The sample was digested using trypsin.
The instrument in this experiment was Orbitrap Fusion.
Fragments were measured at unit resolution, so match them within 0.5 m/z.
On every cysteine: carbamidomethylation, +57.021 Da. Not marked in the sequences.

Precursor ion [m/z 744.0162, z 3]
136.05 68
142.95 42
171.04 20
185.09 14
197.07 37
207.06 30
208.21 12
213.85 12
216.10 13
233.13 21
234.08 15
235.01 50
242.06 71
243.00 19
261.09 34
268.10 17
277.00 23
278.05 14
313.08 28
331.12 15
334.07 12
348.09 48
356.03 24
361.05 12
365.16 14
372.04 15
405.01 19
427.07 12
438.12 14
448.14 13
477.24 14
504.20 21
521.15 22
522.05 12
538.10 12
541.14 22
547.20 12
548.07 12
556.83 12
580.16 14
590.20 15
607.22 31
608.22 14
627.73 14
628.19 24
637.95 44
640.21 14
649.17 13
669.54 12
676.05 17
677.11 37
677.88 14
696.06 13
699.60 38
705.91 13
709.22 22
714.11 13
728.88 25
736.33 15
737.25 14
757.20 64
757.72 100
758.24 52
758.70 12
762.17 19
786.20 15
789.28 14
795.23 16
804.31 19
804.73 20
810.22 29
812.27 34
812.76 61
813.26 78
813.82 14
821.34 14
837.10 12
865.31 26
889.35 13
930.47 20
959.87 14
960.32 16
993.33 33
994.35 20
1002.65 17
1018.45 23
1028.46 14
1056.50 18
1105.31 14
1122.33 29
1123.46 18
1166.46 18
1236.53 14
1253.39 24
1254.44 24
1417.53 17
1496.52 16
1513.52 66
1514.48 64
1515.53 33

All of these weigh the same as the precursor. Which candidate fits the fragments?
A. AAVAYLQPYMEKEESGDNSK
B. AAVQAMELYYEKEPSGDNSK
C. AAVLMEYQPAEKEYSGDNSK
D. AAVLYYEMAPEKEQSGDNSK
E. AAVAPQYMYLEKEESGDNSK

Answer A: AAVAYLQPYMEKEESGDNSK. Ion types: b and y; matched: 19 for A, 12 for B, 7 for C, 8 for D and 15 for E.

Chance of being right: 0.99
Matched peaks: y2 +SK = 234.08, y3 +N = 348.09, y6 +SGD = 607.22, y7 +E = 736.33, y8 +E = 865.31, y9 +K = 993.33, y10 +E = 1122.33, y11 +M = 1253.39, y12^2 +Y = 709.22, y13 +P = 1513.52, y13^2 = 757.72, y14^2 +Q = 821.34, y16^2 +YL = 959.87, y16^3 = 640.21, b2 +AA = 142.95, b3 +V = 242.06, b4 +A = 313.08, b14^2 = 812.76, y13-NH3 = 1496.52, a5 = 448.14, Y immonium = 136.05, y6+i = 608.22, y9+i = 994.35, y10+i = 1123.46, y13+i = 1514.48